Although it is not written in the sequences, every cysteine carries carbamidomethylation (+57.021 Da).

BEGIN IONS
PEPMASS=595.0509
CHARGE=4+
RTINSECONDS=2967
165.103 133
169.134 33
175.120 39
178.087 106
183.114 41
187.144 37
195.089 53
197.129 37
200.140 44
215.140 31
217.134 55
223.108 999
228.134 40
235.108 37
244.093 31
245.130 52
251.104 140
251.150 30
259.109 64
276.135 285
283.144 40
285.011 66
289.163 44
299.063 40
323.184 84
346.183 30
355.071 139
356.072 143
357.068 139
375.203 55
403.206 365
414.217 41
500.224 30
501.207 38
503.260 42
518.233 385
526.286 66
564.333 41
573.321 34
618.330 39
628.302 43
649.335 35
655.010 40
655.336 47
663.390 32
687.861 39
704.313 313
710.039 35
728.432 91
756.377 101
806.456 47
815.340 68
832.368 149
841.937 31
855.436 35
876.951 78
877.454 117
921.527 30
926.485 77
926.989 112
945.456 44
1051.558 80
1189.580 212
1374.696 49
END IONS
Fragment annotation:
m/z 175.12: y(1)+
m/z 195.09: int HG
m/z 200.14: int QV-CO
m/z 217.13: int PF-CO
m/z 223.11: a(2)+
m/z 228.13: int QV
m/z 245.13: int PF
m/z 251.10: b(2)+
m/z 251.15: int IH
m/z 276.14: int FQ
m/z 289.16: y(3)+
m/z 323.18: int HGK
m/z 346.18: y(4)+
m/z 375.20: int FQV
m/z 403.21: y(5)+
m/z 501.21: y(6)-NH3+
m/z 518.23: y(6)+
m/z 704.31: y(7)+
m/z 756.38: y(14)++
m/z 815.34: y(8)-NH3+
m/z 832.37: y(8)+
m/z 876.95: y(17)++
m/z 877.45: y(17)++ iso1
m/z 926.49: y(18)++
m/z 926.99: y(18)++ iso1
m/z 945.46: y(9)+
m/z 1189.58: y(11)+
m/z 1374.70: y(13)+
Interpretation: SYFQVAGIHGKPFIQWN(+0.98)GGGGR
Confidence in the match: 99%
Mods: deamidation on N17
Molecular formula: C110H157N31O29
Explained intensity: 67%
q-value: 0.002
Protein: Tyrosinase copper-binding domain-containing protein (FUG_LOCUS187963, A0A2H3FCN1)
Protein positions: 76-97
Protein's organism: Gibberella zeae
Stretches of unproven order: S1-Y2, F3-Q4, A6-I8, G10-K11, P12-F13

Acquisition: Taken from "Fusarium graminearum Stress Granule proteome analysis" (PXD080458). The sample derives from Fusarium graminearum. Conditions of this sample: extract: stress granule-enriched fraction. The protease here was trypsin. Which instrument? Q Exactive.